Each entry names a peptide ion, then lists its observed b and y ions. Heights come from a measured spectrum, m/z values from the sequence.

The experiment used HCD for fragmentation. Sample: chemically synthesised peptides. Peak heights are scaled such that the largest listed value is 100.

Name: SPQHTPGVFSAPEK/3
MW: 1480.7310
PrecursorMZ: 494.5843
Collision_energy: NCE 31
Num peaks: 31
147.113 12 y1
185.092 4 b2
187.108 1 y3(2+)
222.626 1 y4(2+)
225.608 1 b4(2+)
276.132 3 b5(2+)
276.155 4 y2
313.151 1 b3
339.676 23 y6(2+)
353.169 15 b7(2+)
373.208 95 y3
389.211 10 y7(2+)
402.704 14 b8(2+)
444.245 36 y4
450.210 10 b4
466.248 18 y9(2+)
476.238 5 b9(2+)
516.772 1 y10(2+)
519.754 2 b10(2+)
531.277 94 y5
551.257 37 b5
649.330 1 y12(2+)
678.346 100 y6
697.857 3 y13(2+)
705.331 47 b7
777.414 10 y7
804.400 38 b8
834.436 16 y8
931.488 13 y9
951.468 2 b9
1032.536 2 y10

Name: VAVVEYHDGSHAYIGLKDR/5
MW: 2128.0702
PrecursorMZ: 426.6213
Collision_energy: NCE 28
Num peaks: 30
171.113 50 b2
175.119 29 y1
270.181 5 b3
290.146 5 y2
294.677 4 y5(2+)
351.219 9 y6(2+)
358.201 2 y9(3+)
406.219 4 y11(3+)
418.241 12 y3
432.751 7 y7(2+)
444.562 7 y12(3+)
468.269 17 y8(2+)
490.248 42 y13(3+)
529.251 5 b10(2+)
531.325 8 y4
536.799 7 y9(2+)
544.602 36 y14(3+)
571.286 2 b16(3+)
587.617 48 y15(3+)
588.346 63 y5
608.825 21 y11(2+)
620.639 100 y16(3+)
653.662 8 y17(3+)
666.339 54 y12(2+)
701.430 44 y6
734.868 27 y13(2+)
816.400 14 y14(2+)
864.494 31 y7
880.921 6 y15(2+)
935.531 16 y8

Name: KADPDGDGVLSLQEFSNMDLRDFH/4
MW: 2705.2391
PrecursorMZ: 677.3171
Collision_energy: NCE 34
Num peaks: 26
156.077 100 y1
200.139 2 b2
303.145 12 y2
315.166 7 b3
344.182 3 y5(2+)
350.151 10 b7(2+)
428.196 1 b9(2+)
524.237 2 y8(2+)
527.246 3 b5
528.254 3 b11(2+)
567.753 9 y9(2+)
574.273 3 y4
641.288 9 y10(2+)
687.357 9 y5
705.809 7 y11(2+)
756.316 17 b8
802.384 7 y6
855.384 23 b9
869.896 6 y14(2+)
926.438 4 y15(2+)
933.425 6 y7
968.468 5 b10
1047.468 4 y8
1055.500 4 b11
1134.500 6 y9
1281.568 3 y10

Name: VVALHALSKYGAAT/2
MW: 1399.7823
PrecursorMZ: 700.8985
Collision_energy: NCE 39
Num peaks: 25
120.066 12 y1
191.103 11 y2
199.144 100 b2
262.140 1 y3
270.181 79 b3
319.161 1 y4
349.179 1 y7(2+)
383.265 4 b4
405.721 1 y8(2+)
441.240 1 y9(2+)
482.225 3 y5
509.769 12 y10(2+)
520.324 17 b5
566.311 1 y11(2+)
591.361 23 b6
610.320 6 y6
697.352 7 y7
704.445 10 b7
791.477 4 b8
810.436 7 y8
881.473 7 y9
919.572 1 b9
1018.532 5 y10
1139.657 1 b11
1202.653 1 y12

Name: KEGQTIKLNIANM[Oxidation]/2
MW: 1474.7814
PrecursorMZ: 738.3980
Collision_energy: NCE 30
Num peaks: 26
166.053 73 y1
258.145 13 b2
280.096 100 y2
315.166 6 b3
351.133 37 y3
443.225 10 b4
464.217 12 y4
506.793 10 b9(2+)
544.273 10 b5
563.335 13 b10(2+)
578.260 5 y5
598.854 21 b11(2+)
655.875 25 b12(2+)
657.357 46 b6
691.344 5 y6
785.452 24 b7
819.439 26 y7
898.536 17 b8
932.523 11 y8
1012.579 21 b9
1033.571 12 y9
1125.663 33 b10
1196.700 43 b11
1218.651 15 y11
1310.743 6 b12
1347.694 5 y12

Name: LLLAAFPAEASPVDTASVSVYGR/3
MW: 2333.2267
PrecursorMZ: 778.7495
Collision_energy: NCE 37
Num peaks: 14
175.119 77 y1
227.175 100 b2
232.140 13 y2
340.259 17 b3
395.204 20 y3
494.272 14 y4
581.304 36 y5
680.373 19 y6
767.405 28 y7
838.442 24 y8
939.489 30 y9
1054.516 34 y10
1250.638 28 y12
1408.707 16 y14